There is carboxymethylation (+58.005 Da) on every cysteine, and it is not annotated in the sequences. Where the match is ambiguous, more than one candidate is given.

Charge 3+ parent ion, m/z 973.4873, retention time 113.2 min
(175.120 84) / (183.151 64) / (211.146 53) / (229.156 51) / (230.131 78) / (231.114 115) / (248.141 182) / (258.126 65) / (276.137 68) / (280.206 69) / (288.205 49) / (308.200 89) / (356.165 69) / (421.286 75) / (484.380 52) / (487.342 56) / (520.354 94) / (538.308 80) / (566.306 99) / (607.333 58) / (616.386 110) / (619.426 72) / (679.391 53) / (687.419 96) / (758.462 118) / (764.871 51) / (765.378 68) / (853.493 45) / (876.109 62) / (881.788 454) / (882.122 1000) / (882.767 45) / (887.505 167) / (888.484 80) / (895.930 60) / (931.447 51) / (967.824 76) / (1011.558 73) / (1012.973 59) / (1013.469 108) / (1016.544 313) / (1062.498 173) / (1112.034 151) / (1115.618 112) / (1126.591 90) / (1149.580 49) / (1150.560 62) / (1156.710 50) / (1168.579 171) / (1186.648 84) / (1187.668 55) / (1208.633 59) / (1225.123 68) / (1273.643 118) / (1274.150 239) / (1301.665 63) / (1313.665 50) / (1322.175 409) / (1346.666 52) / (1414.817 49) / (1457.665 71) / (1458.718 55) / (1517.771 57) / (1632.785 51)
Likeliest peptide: QYPPILVVM(+15.99)ASADSEDAVEEAAEALRK (prob. 98%)
Precursor mass error: +0.7 ppm | Intensity explained: 26% | Bond coverage: 13 of 26 | Observed mass: 2917.440 Da | Residues whose order the peaks leave open: Q1-M9, S11-A12, S14-E15, A24-K27
Peaks accounted for: PPI internal (308.200), PPIL internal (421.286), y4+ (487.342), PPILV internal (520.354), y5+ (616.386), PPILVV internal (619.426), y6+ (687.419), y7+ (758.462), y8+ (887.505), y17++ (895.930), y18++ (931.447), prec-NH3+++ (967.824), y9+ (1016.544), y10+ (1115.618), y11+ (1186.648), y23-NH3++ (1208.633), y12+ (1301.665), y14+ (1517.771), y15+ (1632.785)

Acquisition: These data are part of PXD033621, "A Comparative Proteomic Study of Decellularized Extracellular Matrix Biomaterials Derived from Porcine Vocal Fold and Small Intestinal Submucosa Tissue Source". Origin (species): Sus scrofa. The sample: material: small intestinal submucosa; treatment: decellularized (commercial). Enzymatic digestion was performed using trypsin. The spectra were recorded on Orbitrap Fusion.